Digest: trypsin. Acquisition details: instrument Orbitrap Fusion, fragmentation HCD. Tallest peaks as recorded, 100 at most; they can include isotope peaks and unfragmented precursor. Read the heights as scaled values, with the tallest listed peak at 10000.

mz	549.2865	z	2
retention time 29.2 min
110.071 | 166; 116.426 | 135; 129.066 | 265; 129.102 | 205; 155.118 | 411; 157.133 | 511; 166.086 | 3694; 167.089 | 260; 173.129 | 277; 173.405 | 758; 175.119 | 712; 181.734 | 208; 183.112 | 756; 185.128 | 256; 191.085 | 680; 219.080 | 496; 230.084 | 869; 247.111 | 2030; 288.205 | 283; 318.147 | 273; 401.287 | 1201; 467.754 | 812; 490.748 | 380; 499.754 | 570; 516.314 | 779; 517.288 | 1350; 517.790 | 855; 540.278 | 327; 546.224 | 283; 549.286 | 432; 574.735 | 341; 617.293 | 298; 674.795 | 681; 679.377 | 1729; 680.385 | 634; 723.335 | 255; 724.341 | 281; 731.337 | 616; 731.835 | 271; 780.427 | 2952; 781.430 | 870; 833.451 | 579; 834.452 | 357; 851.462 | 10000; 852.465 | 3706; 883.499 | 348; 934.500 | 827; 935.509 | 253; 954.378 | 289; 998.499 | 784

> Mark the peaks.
{"175.119": "y1 +R", "288.205": "y2 +L", "401.287": "y3 +L", "516.314": "y4 +D", "679.377": "y5 +Y", "780.427": "y6 +T", "851.462": "y7 +A", "998.499": "y8 +M[Oxidation]", "499.754": "y8²⁺", "247.111": "b2 +VM[Oxidation]", "318.147": "b3 +A", "833.451": "y7-H2O", "934.500": "y8-CH4SO", "467.754": "y8-CH4SO²⁺", "490.748": "y8-H2O²⁺", "183.112": "b2-CH4SO", "517.288": "precursor-CH4SO²⁺", "540.278": "precursor-H2O²⁺", "549.286": "precursor²⁺", "191.085": "int. M[Oxidation]A-CO", "219.080": "int. M[Oxidation]A", "517.790": "precursor-CH4SO²⁺ M+1", "680.385": "y5 M+1", "781.430": "y6 M+1", "834.452": "y7-H2O M+1", "852.465": "y7 M+1", "935.509": "y8-CH4SO M+1"}

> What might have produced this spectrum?
VM[Oxidation]ATYDLLR [99%]

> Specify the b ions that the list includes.
b2 and b3.

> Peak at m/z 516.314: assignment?
What appears at m/z 516.314 is y4, namely the last 4 residues (DLLR), charge 1+.

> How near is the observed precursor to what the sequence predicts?
The calculated m/z equals 549.2866; accordingly, the error equals -0.2 ppm.

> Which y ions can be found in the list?
y1, y2, y3, y4, y5, y6, y7 and y8.